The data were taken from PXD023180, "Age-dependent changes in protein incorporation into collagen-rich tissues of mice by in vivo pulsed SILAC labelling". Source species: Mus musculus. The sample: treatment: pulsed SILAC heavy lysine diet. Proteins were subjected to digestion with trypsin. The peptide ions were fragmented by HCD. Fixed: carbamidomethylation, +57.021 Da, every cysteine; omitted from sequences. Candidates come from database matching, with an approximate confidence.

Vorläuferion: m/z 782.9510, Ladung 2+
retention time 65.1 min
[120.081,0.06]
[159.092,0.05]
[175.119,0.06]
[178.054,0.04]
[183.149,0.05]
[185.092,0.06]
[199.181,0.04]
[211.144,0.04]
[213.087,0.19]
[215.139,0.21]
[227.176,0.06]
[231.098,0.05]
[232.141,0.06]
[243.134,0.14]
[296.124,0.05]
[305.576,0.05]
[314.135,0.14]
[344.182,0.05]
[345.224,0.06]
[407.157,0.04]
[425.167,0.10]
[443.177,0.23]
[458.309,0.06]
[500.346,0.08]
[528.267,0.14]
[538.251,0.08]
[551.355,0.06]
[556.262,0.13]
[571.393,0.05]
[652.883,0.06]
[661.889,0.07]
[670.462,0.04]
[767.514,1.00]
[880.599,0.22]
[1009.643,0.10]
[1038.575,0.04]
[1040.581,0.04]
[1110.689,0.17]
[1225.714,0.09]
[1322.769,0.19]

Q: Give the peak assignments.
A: {"175.119": "y1", "183.149": "int. LP-CO", "185.092": "int. PD-CO", "199.181": "int. LL-CO", "211.144": "int. LP", "213.087": "int. PD", "215.139": "a2", "227.176": "int. LL", "231.098": "int. TE", "232.141": "y2", "243.134": "b2", "296.124": "int. PDT-H2O", "314.135": "int. PDT", "344.182": "int. TEL", "345.224": "y3", "443.177": "int. EPDT", "458.309": "y4", "528.267": "a5", "538.251": "b5-H2O", "556.262": "b5", "571.393": "y5", "652.883": "y12-H2O²⁺", "661.889": "y12²⁺", "670.462": "y6", "767.514": "y7", "880.599": "y8", "1009.643": "y9", "1110.689": "y10", "1225.714": "y11", "1322.769": "y12"}

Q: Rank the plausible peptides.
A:
1. IEPDTELPVLLLGR (99%)

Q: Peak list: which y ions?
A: y1, y2, y3, y4, y5, y6, y7, y8, y9, y10, y11 and y12.

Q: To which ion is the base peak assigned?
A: m/z 767.514 is identified as y7, representing the last 7 residues (PVLLLGR), charge 1+.